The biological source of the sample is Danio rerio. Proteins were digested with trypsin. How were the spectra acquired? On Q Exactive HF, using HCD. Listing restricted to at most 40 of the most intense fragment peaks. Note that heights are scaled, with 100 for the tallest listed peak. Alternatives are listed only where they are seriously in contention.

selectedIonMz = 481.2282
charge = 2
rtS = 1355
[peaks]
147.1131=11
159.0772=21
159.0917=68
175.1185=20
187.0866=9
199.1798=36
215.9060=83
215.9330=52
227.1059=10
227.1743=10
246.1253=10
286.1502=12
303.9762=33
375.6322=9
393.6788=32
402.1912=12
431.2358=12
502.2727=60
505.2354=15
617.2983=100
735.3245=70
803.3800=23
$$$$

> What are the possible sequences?
ASWDAQQR (prob. 99%)

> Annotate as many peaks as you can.
159.0772: b2, 159.0917: imm. W, 175.1185: y1, 286.1502: y2-17, 393.6788: y6-17^2+, 402.1912: y6^2+, 431.2358: y3, 502.2727: y4, 617.2983: y5, 803.3800: y6

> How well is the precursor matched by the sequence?
That is an error of +0.5 ppm, since the calculated m/z is 481.2279.

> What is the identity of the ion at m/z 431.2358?
m/z 431.2358 is labelled y3, which refers to the last 3 residues (QQR), charge 1+.

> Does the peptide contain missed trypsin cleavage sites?
No missed sites.